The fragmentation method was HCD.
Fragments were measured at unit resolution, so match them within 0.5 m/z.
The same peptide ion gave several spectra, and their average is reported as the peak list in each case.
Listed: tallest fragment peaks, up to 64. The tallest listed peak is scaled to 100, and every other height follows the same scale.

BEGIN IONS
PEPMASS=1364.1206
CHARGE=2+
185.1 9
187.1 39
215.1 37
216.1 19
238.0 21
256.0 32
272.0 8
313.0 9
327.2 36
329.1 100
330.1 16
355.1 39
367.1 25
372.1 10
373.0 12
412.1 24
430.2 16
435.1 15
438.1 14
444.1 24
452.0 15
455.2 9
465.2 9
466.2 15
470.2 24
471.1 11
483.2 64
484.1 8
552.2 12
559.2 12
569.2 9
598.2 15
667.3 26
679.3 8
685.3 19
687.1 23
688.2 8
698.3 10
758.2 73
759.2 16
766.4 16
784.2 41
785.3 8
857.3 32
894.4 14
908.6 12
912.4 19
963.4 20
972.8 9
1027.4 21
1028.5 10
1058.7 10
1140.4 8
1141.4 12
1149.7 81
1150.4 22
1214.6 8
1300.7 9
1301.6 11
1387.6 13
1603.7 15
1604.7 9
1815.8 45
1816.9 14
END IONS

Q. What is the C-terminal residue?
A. Arginine (R)

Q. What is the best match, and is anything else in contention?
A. DVSQPSAVQPDSESSGEGLVAQDDGPR
Confidence: 99%
Not ruled out: none in contention

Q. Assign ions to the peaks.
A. 187.1 = a2, 215.1 = b2, 272.0 = y2, 329.1 = y3, 412.1 = b4-18, 430.2 = b4, 444.1 = y4, 559.2 = y5, 667.3 = b7-18, 685.3 = b7, 687.1 = y6, 688.2 = y6 13C, 758.2 = y7, 759.2 = y7 13C, 766.4 = b8-18, 784.2 = b8, 785.3 = b8 13C, 857.3 = y8, 894.4 = b9-18, 908.6 = y18(2+), 912.4 = b9, 963.4 = y19-18(2+), 972.8 = y19(2+), 1027.4 = y10, 1028.5 = y10 13C, 1140.4 = y23-18(2+), 1149.7 = y23(2+), 1387.6 = y14, 1603.7 = y16, 1604.7 = y16 13C, 1815.8 = y18, 1816.9 = y18 13C

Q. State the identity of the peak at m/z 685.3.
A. For m/z 685.3, the assignment is b7: the first 7 residues (DVSQPSA), charge 1+.

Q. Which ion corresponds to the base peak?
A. For m/z 329.1, the assignment is y3: the last 3 residues (GPR), charge 1+.

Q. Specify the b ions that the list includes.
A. b2, b4, b7, b8 and b9.

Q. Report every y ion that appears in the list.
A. y2, y3, y4, y5, y6, y7, y8, y10, y14, y16, y18, y19 and y23.